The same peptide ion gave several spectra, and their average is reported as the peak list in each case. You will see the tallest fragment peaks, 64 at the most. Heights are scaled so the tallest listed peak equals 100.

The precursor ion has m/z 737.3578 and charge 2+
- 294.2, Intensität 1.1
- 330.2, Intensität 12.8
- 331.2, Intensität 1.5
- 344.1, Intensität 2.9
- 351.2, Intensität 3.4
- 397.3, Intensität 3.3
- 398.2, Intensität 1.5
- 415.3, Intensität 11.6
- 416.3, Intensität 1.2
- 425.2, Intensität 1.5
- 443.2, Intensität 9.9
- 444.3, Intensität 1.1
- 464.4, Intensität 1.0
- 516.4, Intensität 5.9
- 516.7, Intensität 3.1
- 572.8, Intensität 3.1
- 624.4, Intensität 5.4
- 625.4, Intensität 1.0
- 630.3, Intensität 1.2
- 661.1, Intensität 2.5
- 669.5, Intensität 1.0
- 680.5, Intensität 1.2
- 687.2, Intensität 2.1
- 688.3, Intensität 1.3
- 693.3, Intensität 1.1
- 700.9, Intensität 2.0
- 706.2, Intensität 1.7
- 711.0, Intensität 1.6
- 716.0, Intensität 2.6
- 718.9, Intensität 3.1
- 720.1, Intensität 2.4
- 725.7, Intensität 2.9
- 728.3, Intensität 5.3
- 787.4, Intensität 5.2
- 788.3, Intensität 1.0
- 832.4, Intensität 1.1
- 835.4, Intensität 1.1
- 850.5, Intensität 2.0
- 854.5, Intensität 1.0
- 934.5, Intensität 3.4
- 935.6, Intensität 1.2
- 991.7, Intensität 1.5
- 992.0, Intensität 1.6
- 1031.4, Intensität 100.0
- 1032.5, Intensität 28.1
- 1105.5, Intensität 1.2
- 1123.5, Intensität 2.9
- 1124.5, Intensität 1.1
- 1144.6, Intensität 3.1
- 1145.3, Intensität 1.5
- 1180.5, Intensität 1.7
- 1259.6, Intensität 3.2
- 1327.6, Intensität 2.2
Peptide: VDDLPFYC(cam)IGFK
Chance of being right: 99%
Close rivals: n/a
Elemental formula: C70H100N14O19S
Calculated monoisotopic mass: 1472.7010 Da
Explained intensity: 81%
Protein's organism: Schizosaccharomyces pombe
Peak labels:
- 294.2, Intensität 1.1 <y2>
- 330.2, Intensität 12.8 <b3>
- 331.2, Intensität 1.5 <?>
- 344.1, Intensität 2.9 <?>
- 351.2, Intensität 3.4 <y3>
- 397.3, Intensität 3.3 <?>
- 398.2, Intensität 1.5 <?>
- 415.3, Intensität 11.6 <a4>
- 416.3, Intensität 1.2 <?>
- 425.2, Intensität 1.5 <?>
- 443.2, Intensität 9.9 <b4>
- 444.3, Intensität 1.1 <b4+i>
- 464.4, Intensität 1.0 <?>
- 516.4, Intensität 5.9 <y8^2>
- 516.7, Intensität 3.1 <?>
- 572.8, Intensität 3.1 <y9^2>
- 624.4, Intensität 5.4 <y5>
- 625.4, Intensität 1.0 <y5+i>
- 630.3, Intensität 1.2 <?>
- 661.1, Intensität 2.5 <?>
- 669.5, Intensität 1.0 <?>
- 680.5, Intensität 1.2 <?>
- 687.2, Intensität 2.1 <b6>
- 688.3, Intensität 1.3 <?>
- 693.3, Intensität 1.1 <?>
- 700.9, Intensität 2.0 <?>
- 706.2, Intensität 1.7 <?>
- 711.0, Intensität 1.6 <?>
- 716.0, Intensität 2.6 <?>
- 718.9, Intensität 3.1 <?>
- 720.1, Intensität 2.4 <?>
- 725.7, Intensität 2.9 <?>
- 728.3, Intensität 5.3 <precursor-H2O^2>
- 787.4, Intensität 5.2 <y6>
- 788.3, Intensität 1.0 <y6+i>
- 832.4, Intensität 1.1 <?>
- 835.4, Intensität 1.1 <?>
- 850.5, Intensität 2.0 <?>
- 854.5, Intensität 1.0 <?>
- 934.5, Intensität 3.4 <y7>
- 935.6, Intensität 1.2 <y7+i>
- 991.7, Intensität 1.5 <?>
- 992.0, Intensität 1.6 <?>
- 1031.4, Intensität 100.0 <y8>
- 1032.5, Intensität 28.1 <y8+i>
- 1105.5, Intensität 1.2 <?>
- 1123.5, Intensität 2.9 <b9>
- 1124.5, Intensität 1.1 <b9+i>
- 1144.6, Intensität 3.1 <y9>
- 1145.3, Intensität 1.5 <?>
- 1180.5, Intensität 1.7 <b10>
- 1259.6, Intensität 3.2 <y10>
- 1327.6, Intensität 2.2 <b11>

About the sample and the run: The sample was taken from Schizosaccharomyces pombe. Method used for fragmentation: CID. Fragment masses are of low resolution, good to about 0.5 m/z.